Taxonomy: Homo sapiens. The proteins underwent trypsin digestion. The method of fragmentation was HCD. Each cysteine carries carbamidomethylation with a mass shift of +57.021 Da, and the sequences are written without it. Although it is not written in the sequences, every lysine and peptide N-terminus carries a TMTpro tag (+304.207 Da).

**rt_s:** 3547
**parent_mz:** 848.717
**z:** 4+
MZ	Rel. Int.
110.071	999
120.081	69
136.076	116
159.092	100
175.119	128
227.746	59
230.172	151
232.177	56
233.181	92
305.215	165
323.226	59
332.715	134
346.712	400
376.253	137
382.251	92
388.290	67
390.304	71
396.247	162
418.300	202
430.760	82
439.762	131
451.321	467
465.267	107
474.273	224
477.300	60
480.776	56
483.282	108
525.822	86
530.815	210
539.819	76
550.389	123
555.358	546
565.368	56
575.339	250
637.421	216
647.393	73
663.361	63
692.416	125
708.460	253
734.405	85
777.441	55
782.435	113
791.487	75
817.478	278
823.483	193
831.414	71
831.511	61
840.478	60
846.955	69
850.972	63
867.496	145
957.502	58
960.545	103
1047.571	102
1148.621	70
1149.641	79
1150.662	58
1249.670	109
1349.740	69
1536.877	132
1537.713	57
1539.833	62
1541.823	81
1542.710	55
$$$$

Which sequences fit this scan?
LHHVSSLAWLDEHTLVTTSHDASVK
Confidence: almost certain, 99%

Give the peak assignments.
imm. H 110.071
b2 555.358
y1 451.321
b3++ 346.712
y4 708.460
b8++ 575.339
b6-H2O++ 474.273
y3 637.421
b7-H2O++ 530.815
b1 418.300
y5 823.483
tag ion 305.215
b4++ 396.247
b5++ 439.762
b3 692.416
y2 550.389
b11++ 782.435
y9 1249.670
b6++ 483.282
y6 960.545
y7 1047.571
imm. W 159.092
b5-H2O++ 430.760
b7++ 539.819
b4 791.487
a1 390.304
y8 1148.621
b12++ 846.955
y6++ 480.776

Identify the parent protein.
WD repeat-containing protein 1 (WDR1, O75083), residues 576 to 600.

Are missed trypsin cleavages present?
No site was missed.

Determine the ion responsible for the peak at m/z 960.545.
You are looking at y6 at m/z 960.545, which corresponds to the last 6 residues (HDASVK), charge 1+.